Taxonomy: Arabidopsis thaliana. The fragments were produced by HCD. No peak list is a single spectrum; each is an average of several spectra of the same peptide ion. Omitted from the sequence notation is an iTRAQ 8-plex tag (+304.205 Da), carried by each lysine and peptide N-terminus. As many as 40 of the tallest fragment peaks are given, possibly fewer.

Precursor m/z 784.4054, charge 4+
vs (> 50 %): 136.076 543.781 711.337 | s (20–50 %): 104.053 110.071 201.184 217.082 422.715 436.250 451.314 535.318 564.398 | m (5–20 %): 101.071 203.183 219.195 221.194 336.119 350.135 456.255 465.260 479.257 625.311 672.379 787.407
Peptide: MVHN(deam)GIEYGDMQLISEAYDVLK
Posterior probability: 0.99
Formula: C125[13C]14H220N32[15N]2O43S2
Stretches of unproven order: G9-D10, M11-V20
Assigned peaks:
* 101.071 = imm Q
* 104.053 = imm M
* 110.071 = imm H
* 136.076 = imm Y
* 217.082 = int(SE)
* 336.119 = int(YGD)
* 350.135 = int(EYG)
* 422.715 = b5++
* 436.250 = b1+
* 451.314 = y1+
* 479.257 = b6++
* 535.318 = b2+
* 543.781 = b7++
* 564.398 = y2+
* 625.311 = b8++
* 672.379 = b3+
* 711.337 = b10++
* 787.407 = b4+